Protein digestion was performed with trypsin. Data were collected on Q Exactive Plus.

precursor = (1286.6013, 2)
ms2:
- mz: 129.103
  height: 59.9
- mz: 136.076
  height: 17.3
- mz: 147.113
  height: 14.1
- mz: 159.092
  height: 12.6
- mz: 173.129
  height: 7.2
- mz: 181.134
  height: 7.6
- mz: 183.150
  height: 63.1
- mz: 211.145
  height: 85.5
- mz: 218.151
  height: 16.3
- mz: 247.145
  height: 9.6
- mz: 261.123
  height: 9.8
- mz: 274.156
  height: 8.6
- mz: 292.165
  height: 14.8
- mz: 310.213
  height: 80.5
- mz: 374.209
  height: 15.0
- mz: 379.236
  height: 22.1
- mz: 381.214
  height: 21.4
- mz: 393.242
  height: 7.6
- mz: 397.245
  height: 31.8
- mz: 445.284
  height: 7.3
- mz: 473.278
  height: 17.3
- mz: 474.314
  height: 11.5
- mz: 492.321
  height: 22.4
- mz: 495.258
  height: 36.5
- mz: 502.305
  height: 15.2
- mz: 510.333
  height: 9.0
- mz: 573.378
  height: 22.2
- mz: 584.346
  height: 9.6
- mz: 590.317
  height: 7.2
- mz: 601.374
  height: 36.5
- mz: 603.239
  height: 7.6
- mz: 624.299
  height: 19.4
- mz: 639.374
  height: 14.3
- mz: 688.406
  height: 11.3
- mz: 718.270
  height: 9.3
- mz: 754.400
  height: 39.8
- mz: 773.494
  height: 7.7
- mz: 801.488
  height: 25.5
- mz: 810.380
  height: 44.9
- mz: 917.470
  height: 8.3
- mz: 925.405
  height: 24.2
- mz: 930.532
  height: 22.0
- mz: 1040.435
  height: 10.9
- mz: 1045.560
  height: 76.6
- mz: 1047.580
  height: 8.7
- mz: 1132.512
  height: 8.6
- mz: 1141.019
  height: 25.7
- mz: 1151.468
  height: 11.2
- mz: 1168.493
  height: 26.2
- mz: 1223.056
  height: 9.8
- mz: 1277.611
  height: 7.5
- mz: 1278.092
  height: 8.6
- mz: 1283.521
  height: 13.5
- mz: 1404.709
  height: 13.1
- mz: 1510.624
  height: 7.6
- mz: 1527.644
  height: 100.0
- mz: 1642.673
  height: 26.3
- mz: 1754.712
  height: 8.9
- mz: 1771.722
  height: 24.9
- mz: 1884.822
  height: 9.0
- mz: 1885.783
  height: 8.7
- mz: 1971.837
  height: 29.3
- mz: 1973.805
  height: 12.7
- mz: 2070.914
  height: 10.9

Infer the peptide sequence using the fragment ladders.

For precursor m/z 1286.6013 and charge 2+: neutral mass 2571.188 Da.

From the C-terminus, the y series, with water plus one proton (19.018) as its origin:
y1 147.113: +128.095 = K
y2 218.151: +71.038 = A
y3 381.214: +163.063 = Y
y4 495.258: +114.044 = N
y5 624.299: +129.041 = E
y6 810.380: +186.081 = W
y7 925.405: +115.025 = D
y8 1040.435: +115.030 = D
y9 1168.493: +128.058 = Q
y10 1283.521: +115.028 = D
y12 1527.644: +244.123 = a gap that could be F + P, or L/I + M
y13 1642.673: +115.029 = D
y14 1771.722: +129.049 = E
y16 1971.837: +200.115 = a gap that could be L/I + S, or T + V
y17 2070.914: +99.077 = V
Whole peptide (MH+) minus the last y ion: 501.28 = residues left unassigned

b fragments, read from the N-terminus, starting with one proton (1.007):
b2 292.165: +291.158 = a gap that could be K + Y
b4 502.305: +210.140 = a gap that could be L/I + P
b5 601.374: +99.069 = V
b6 688.406: +87.032 = S
b7 801.488: +113.082 = L/I
b8 930.532: +129.044 = E
b9 1045.560: +115.028 = D
b 1404.709: +359.149 = residues left unassigned

Combined: [291.158 Da][210.140 Da]VSLED[244.123 Da]DQDDWENYAK. These steps give only the mass of each gap. L stands for leucine or isoleucine, which have the same mass.

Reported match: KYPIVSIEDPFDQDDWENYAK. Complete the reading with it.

Gap 291.158 -> KY (291.158)
Gap 210.140 -> PI (210.137)
Gap 244.123 -> PF (244.121)
Peptide mass: 2571.181 Da (calculated).

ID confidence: 0.99
Fragment assignments: 129.10 -> y1-H2O, 136.08 -> imm(Y), 147.11 -> y1, 159.09 -> imm(W), 183.15 -> internal PI-CO, 211.15 -> internal PI, 218.15 -> y2, 261.12 -> internal YP, 274.16 -> b2-H2O, 292.17 -> b2, 310.21 -> internal PIV, 374.21 -> internal YPI, 381.21 -> y3, 397.25 -> internal PIVS, 473.28 -> internal YPIV, 495.26 -> y4, 502.31 -> b4, 510.33 -> internal PIVSI, 573.38 -> a5, 584.35 -> b5-NH3, 601.37 -> b5, 603.24 -> internal PFDQD, 624.30 -> y5, 639.37 -> internal PIVSIE, 688.41 -> b6, 718.27 -> internal PFDQDD, 773.49 -> a7, 801.49 -> b7, 810.38 -> y6, 925.41 -> y7, 930.53 -> b8, 1040.44 -> y8, 1045.56 -> b9, 1132.51 -> y19-NH3(2+), 1141.02 -> y19(2+), 1151.47 -> y9-NH3, 1168.49 -> y9, 1278.09 -> parent-NH3(2+), 1283.52 -> y10, 1404.71 -> b12, 1510.62 -> y12-NH3, 1527.64 -> y12, 1642.67 -> y13, 1771.72 -> y14, 1971.84 -> y16, 2070.91 -> y17